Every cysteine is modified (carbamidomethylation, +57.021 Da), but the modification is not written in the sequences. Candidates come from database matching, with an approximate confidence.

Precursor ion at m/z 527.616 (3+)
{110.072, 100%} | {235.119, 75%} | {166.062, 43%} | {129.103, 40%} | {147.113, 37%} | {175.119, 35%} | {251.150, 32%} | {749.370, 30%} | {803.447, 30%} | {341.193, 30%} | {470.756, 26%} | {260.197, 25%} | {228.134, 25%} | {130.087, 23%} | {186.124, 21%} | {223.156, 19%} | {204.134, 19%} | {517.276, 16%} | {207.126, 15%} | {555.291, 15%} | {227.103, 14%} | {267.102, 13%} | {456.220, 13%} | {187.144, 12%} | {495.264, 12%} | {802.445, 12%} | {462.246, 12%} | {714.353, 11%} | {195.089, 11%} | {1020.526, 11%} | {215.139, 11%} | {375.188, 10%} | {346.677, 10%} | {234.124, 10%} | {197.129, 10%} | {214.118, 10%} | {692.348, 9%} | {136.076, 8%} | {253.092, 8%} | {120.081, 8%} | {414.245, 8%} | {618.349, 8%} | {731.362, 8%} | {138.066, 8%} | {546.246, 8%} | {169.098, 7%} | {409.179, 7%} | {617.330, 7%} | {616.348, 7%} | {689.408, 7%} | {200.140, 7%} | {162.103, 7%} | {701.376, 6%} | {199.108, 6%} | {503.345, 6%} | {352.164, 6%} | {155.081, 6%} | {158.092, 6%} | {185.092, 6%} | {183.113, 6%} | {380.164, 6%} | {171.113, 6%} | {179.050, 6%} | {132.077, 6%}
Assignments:
110.072 → imm. H
129.103 → y1-H2O
130.087 → y1-NH3
147.113 → y1
171.113 → int(IG)
186.124 → y2-H2O
187.144 → int(TI-CO)
195.089 → int(GH)
197.129 → int(TI-H2O)
200.140 → int(LN-CO)
204.134 → y2
207.126 → a2
214.118 → int(NV)
215.139 → int(TI)
223.156 → int(HL-CO)
228.134 → int(LN)
235.119 → b2
251.150 → int(HL)
253.092 → int(DH)
341.193 → y3
346.677 → y6++
352.164 → int(HVD)
375.188 → y7++
456.220 → y4
462.246 → b4
495.264 → y14+++
555.291 → y5
692.348 → y6
701.376 → b7-H2O
731.362 → y7-H2O
749.370 → y7
1020.526 → y10
Ranked matches:
#1 PHLNVGTIGHVDHGK: 99%
Modifications: none; Molecular formula: C69H109N23O20; Calculated mass: 1579.8219 Da; Matched intensity: 63%; Bonds covered: 11 of 14; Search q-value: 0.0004; Observed mass: 1579.826 Da

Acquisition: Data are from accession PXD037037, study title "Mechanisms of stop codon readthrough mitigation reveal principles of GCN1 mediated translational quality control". The study covers Caenorhabditis elegans and Homo sapiens. Protease: trypsin. These are HCD spectra acquired on Q Exactive HF.